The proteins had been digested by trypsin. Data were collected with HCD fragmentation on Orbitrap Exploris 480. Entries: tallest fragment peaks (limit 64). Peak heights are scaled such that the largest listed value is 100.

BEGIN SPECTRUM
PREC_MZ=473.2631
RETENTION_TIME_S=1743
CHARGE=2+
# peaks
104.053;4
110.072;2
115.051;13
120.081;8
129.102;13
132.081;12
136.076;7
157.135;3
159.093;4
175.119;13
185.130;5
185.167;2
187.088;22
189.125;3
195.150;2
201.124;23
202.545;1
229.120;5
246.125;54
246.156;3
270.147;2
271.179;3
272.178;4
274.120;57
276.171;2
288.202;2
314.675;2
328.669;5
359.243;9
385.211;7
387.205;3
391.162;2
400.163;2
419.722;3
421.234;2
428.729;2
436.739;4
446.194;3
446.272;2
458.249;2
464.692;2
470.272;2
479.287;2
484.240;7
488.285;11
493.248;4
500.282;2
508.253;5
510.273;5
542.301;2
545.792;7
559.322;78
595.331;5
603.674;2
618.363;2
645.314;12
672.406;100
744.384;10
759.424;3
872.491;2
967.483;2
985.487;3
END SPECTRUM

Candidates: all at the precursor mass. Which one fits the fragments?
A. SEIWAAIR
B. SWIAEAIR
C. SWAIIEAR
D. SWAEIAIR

Final answer: B, SWIAEAIR. The number of matched b and y ions is 3 for A, 8 for B, 5 for C and 5 for D.

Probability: 99%
Marked peaks: [(157.135, "internal IA-CO"), (159.093, "W immonium"), (175.119, "y1"), (185.130, "internal IA"), (246.125, "a2"), (271.179, "y2-NH3"), (274.120, "b2"), (288.202, "y2"), (359.243, "y3"), (385.211, "internal IAEA"), (387.205, "b3"), (421.234, "y7-NH3^2+"), (470.272, "y4-H2O"), (488.285, "y4"), (542.301, "y5-NH3"), (559.322, "y5"), (672.406, "y6")]